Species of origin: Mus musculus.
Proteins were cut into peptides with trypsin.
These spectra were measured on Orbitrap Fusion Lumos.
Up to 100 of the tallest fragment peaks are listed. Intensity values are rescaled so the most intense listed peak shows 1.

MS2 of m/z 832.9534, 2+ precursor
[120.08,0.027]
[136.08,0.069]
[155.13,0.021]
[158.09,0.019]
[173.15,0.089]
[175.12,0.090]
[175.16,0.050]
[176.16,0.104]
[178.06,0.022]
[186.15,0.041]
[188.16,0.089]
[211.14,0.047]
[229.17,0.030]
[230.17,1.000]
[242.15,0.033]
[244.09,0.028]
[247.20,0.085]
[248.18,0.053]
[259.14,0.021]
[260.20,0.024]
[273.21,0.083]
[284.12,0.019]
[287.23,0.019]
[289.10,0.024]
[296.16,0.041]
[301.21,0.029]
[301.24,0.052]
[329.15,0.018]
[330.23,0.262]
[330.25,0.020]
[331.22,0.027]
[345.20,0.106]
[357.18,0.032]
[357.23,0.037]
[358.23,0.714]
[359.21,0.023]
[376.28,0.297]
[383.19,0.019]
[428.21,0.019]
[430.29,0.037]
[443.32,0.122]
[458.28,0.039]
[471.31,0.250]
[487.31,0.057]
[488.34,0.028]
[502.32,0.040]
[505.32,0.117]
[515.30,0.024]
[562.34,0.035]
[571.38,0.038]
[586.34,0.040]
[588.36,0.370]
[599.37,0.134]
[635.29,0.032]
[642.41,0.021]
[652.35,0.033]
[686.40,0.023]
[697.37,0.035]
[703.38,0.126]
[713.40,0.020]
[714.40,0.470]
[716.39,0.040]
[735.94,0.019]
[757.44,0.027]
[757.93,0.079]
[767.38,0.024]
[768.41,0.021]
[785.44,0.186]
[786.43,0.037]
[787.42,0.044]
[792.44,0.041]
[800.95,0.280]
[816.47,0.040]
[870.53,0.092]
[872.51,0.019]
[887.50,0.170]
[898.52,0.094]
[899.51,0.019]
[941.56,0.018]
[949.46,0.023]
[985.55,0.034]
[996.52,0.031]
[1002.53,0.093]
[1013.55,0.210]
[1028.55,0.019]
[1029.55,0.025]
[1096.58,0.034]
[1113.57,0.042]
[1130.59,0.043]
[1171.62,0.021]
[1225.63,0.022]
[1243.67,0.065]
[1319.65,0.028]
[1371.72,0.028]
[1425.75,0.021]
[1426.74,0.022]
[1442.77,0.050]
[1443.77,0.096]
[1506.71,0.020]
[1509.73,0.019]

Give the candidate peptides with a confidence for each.
[+229.1629]-QIQDAIDM[+15.9949]EK[+229.1629]
Reliability: firm

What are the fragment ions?
376.28 (y1), 505.32 (y2), 652.35 (y3), 767.38 (y4), 358.23 (b1), 471.31 (b2), 599.37 (b3), 714.40 (b4), 785.44 (b5), 898.52 (b6), 1013.55 (b7), 487.31 (y2-H2O), 588.36 (y3-CH4SO), 703.38 (y4-CH4SO), 816.47 (y5-CH4SO), 887.50 (y6-CH4SO), 1002.53 (y7-CH4SO), 1130.59 (y8-CH4SO), 1243.67 (y9-CH4SO), 697.37 (b4-NH3), 768.41 (b5-NH3), 996.52 (b7-NH3), 1096.58 (b8-CH4SO), 1225.63 (b9-CH4SO), 330.23 (a1), 443.32 (a2), 571.38 (a3), 686.40 (a4), 757.44 (a5), 870.53 (a6), 985.55 (a7), 800.95 (prec-CH4SO^2+), 357.18 (internal-IQD), 428.21 (internal-IQDA), 230.17 (cleaved tag)

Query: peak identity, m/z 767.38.
m/z 767.38, ion y4, the last 4 residues (DMEK), charge 1+.

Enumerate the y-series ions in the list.
y1, y2, y3 and y4.

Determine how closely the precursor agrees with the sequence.
We calculate m/z 832.9501, so the error is +3.9 ppm.

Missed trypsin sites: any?
No missed cleavages.